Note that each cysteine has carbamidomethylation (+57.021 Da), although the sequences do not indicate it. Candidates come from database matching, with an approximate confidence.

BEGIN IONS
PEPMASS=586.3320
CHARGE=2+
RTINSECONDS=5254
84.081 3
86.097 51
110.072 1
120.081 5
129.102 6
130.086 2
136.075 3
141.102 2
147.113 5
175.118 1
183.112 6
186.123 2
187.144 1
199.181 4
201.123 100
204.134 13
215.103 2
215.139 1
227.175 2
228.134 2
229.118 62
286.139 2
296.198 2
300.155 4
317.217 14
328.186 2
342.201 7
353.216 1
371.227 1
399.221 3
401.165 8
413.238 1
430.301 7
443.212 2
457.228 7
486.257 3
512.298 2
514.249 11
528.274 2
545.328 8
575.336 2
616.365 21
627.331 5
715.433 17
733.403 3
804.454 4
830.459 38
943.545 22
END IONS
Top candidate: DLLDVADILGK
Confidence in the match: 99%
Alternatives: none
Modifications: none; Calculated mass: 1170.6496 Da; Cleavages seen: 9 of 10; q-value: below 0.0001; Source protein: GrpE protein homolog (100115704, A0A7M7G9P7); Protein positions: 125-135; Observed mass: 1170.649 Da; Stretches of unproven order: D1-L2
Identified fragments: 84.08 -> imm(K-NH3), 86.10 -> imm(L/I), 129.10 -> y1-H2O, 130.09 -> y1-NH3, 147.11 -> y1, 186.12 -> y2-H2O, 199.18 -> int(LL-CO), 201.12 -> a2, 204.13 -> y2, 215.10 -> int(DV), 227.18 -> int(LL), 229.12 -> b2, 286.14 -> int(DVA), 300.16 -> int(ADI), 317.22 -> y3, 328.19 -> int(LDV), 342.20 -> b3, 399.22 -> int(LDVA), 401.17 -> int(DVAD), 413.24 -> int(ADIL), 430.30 -> y4, 457.23 -> b4, 545.33 -> y5, 616.37 -> y6, 627.33 -> b6, 715.43 -> y7, 830.46 -> y8, 943.55 -> y9

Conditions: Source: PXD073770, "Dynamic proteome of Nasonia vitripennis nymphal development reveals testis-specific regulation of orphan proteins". Derived from Nasonia vitripennis. Protein cleavage by trypsin. These spectra were measured on Q Exactive HF.